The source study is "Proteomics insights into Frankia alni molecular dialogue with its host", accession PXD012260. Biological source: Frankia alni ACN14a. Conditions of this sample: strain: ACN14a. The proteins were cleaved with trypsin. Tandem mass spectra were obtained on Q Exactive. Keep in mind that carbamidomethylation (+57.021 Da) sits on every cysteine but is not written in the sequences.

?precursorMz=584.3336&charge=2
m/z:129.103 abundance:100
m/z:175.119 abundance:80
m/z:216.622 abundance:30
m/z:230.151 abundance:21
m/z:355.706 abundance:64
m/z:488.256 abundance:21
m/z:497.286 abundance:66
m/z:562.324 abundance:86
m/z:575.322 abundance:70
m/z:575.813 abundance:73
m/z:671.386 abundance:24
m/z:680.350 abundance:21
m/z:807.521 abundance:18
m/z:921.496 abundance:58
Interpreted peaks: 175.119 -> y1, 497.286 -> y4, 355.706 -> y6²⁺, 230.151 -> b2, 671.386 -> b6, 921.496 -> y8-NH3
Proposed peptide: TKVEGRPPQR (90%)
Molecular formula: C49H86N18O15 | Theoretical neutral mass: 1166.6520 Da | From protein: Two-component system response regulator (FRAAL6583, Q0RBI0) | Protein's organism: Frankia alni | Observed mass: 1166.653 Da | Order taken from the database: T1-K2, V3-E4, G5-R6, P7-Q9